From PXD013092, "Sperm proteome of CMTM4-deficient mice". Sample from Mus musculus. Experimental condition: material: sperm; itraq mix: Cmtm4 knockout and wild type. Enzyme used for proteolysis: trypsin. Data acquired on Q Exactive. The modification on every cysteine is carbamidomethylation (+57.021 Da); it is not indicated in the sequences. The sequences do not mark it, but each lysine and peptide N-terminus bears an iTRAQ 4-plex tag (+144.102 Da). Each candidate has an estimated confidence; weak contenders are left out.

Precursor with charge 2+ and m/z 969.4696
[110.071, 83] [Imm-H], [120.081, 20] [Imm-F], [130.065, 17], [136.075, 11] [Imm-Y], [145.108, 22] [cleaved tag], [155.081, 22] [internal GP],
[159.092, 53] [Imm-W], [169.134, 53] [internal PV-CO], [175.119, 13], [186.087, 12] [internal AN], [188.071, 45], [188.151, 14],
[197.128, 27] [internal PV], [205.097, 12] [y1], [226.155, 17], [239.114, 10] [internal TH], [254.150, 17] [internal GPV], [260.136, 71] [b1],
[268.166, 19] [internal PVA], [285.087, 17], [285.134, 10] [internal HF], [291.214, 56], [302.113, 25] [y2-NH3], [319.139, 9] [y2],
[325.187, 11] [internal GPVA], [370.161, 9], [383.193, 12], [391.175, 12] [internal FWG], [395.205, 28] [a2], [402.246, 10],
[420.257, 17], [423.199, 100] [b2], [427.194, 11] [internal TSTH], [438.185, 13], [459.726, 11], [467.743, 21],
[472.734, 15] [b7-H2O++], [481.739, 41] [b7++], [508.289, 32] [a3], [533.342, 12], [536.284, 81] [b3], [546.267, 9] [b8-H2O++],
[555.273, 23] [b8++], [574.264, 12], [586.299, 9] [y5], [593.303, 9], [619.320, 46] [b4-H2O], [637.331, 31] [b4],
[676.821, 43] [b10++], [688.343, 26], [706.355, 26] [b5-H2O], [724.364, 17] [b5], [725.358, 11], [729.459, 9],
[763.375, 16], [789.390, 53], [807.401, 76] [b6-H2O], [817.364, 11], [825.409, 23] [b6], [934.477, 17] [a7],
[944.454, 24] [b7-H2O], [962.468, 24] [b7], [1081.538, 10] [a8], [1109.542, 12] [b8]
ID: DYITSTHFWGPVANW, confident, 99%
Calculated mass: 1936.9230 Da | Precursor mass error: +0.9 ppm | Intensity explained: 74% | Bond coverage: 11 of 14 | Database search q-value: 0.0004 | Protein match: Mitochondrial pyruvate carrier (Gm4984, A0ABJ3HKL2) | Specificity: one end was not made by the enzyme